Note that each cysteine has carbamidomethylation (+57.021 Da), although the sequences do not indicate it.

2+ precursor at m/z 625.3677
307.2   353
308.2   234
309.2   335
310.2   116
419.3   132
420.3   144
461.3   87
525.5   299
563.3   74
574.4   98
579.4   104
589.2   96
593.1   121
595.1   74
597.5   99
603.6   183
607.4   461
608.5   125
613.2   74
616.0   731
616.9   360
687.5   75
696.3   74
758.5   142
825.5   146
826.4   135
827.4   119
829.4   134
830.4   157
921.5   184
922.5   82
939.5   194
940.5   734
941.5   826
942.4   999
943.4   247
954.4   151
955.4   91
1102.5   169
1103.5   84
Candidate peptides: {"TVKYALISAQR": "confident"}
Formula: C56H96N16O16
Precursor error: +1.5 ppm
Matched intensity: 20%
Backbone bonds with an ion: 6 of 10
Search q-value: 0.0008
Measured neutral mass: 1248.721 Da
Stretches of unproven order: T1-V2, S8-R11
Identified fragments:
461.3  y4+
574.4  y5+ +I
687.5  y6+ +L
758.5  y7+ +A
921.5  y8+ +Y
525.5  y9++ +K
563.3  b5+
616.0  parent-H2O++
922.5  y8+ 13C

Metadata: Sample conditions: run type: standard; material: synthetic tryptic peptide pool. The instrument in this experiment was Orbitrap Fusion ETD; ions were fragmented by CID. Fragment m/z values are accurate only to about 0.5. Sample: chemically synthesised peptides.